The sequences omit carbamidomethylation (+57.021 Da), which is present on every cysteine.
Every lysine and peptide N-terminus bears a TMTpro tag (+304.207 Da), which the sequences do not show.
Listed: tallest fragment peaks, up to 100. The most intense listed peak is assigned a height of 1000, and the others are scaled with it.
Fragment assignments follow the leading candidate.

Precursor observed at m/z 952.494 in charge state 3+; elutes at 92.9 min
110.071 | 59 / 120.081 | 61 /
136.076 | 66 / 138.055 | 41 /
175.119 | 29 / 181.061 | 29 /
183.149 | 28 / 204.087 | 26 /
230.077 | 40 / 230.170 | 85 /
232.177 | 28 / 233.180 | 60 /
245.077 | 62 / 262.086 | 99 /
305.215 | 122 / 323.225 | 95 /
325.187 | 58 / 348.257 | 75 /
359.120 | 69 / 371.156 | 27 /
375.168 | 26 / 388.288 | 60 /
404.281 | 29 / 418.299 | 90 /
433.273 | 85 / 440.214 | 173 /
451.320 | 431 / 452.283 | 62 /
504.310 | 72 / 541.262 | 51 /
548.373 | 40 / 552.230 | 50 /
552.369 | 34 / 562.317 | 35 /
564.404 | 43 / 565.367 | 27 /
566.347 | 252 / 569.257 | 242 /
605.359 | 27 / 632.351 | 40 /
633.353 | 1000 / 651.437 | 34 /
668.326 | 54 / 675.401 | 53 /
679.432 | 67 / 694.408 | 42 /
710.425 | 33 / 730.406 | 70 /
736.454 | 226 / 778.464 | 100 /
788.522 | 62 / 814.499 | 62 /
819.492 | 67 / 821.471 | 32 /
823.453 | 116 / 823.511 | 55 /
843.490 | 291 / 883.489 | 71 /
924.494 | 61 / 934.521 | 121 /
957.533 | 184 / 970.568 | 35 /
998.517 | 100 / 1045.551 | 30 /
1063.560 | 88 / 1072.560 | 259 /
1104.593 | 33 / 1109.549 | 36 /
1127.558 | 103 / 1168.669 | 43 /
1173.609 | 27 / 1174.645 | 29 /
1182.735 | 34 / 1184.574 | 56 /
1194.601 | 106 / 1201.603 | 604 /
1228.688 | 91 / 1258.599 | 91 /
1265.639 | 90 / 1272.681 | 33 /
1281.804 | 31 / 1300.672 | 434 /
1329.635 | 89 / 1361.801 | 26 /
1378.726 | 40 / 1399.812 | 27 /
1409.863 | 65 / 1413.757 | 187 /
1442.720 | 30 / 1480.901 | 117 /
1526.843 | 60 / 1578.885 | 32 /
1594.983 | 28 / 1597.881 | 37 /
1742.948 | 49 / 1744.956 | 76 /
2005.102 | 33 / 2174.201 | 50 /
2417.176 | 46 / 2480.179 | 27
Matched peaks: b3 633.353, b8 1201.603, b9 1300.672, y1 451.320, b5 843.490, b7 1072.560, y2 566.347, internal PLNDE 569.257, y4 736.454, b10 1413.757, b6 957.533, internal PLND 440.214, tag ion 305.215, y6-CH4SO 934.521, y8-CH4SO 1194.601, y7 1127.558, y6 998.517, y8 1258.599, y9-CH4SO 1265.639, y9 1329.635, y7-CH4SO 1063.560, b1 433.273, b2 504.310, y5 883.489, b4 730.406, internal NDE 359.120, y3 679.432, y5-CH4SO 819.492, internal DE 245.077, b11 1526.843, internal PLN 325.187, b8-NH3 1184.574, internal PLNDEV 668.326, y10-CH4SO 1378.726, internal ND 230.077, b12 1597.881, y7-H2O 1109.549, a9 1272.681, y10 1442.720, a8 1173.609, a3 605.359
Top candidate: QAEPLNDEVLLAMEDM[+15.9949]GLDK
Posterior probability: 0.99
Modified residues: oxidation on M16
Chemical formula: C110[13C]14H205N25[15N]4O42S2
Share of listed intensity explained: 68%
Cleavages seen: 19 of 19
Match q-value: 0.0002
Protein's organism: Rattus norvegicus
Observed mass: 2854.460 Da

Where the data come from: Origin (species): Rattus norvegicus. Sample details: material: hippocampus; time: aged (70 weeks old at start); tmt mix: ethanol gavage and water gavage rats; fraction: 12. The digesting enzyme was trypsin. Instrument for these spectra: Q Exactive HF.